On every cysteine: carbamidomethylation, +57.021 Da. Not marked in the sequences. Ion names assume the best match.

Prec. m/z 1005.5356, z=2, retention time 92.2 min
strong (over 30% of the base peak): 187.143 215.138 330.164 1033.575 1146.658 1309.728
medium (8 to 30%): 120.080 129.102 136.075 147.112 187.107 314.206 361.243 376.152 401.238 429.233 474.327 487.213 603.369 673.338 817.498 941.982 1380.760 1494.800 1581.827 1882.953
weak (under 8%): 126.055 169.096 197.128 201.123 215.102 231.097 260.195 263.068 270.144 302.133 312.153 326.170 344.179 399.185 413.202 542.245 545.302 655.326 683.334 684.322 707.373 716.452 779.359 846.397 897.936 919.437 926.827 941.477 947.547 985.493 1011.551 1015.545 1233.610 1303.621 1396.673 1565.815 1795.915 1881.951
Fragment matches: y1 +K 147.11 | y2 +I 260.20 | y3 +T 361.24 | y4 +I 474.33 | y5 +E 603.37 | y6 +I 716.45 | y7 +T 817.50 | y9 +SE 1033.58 | y10 +I 1146.66 | y11 +Y 1309.73 | y12 +A 1380.76 | y13 +N 1494.80 | y14 +S 1581.83 | y16 +DV 1795.92 | b2 +TI 215.14 | b3 +D 330.16 | b4 +V 429.23 | y1-H2O 129.10 | b2-H2O 197.13 | b3-H2O 312.15 | b7-H2O 683.33 | b7-NH3 684.32 | b8-H2O 846.40 | a2 187.14 | a4 401.24 | int. VS-H2O 169.10 | int. VS 187.11 | int. IS 201.12 | int. DV 215.10 | int. ET 231.10 | int. DVS 302.13 | int. ETI-H2O 326.17 | int. ETI 344.18 | Y immonium 136.08
Proposed peptides:
1. TIDVSNAYISETIEITIK | 99%
Formula: C89H148N20O32
Precursor error: -0.1 ppm
Bond coverage: 15 of 17
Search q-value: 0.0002
From protein: Dolichyl-diphosphooligosaccharide--protein glycosyltransferase subunit 1 (OST1, P41543)
Position in protein: 39-56
Taxon: Saccharomyces cerevisiae

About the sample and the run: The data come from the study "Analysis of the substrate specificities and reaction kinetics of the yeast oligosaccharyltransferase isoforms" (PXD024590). The sample derives from Saccharomyces cerevisiae. Conditions of this sample: strain: BY4742 derivative; material: purified oligosaccharyltransferase complex; genotype: OST3 complex only (ost6 deletion, OST3 overexpression, OST4-1D4 tag); extract: tryptic peptides, EndoH deglycosylated. Protease: trypsin. Spectra were acquired by HCD fragmentation; the instrument was Q Exactive.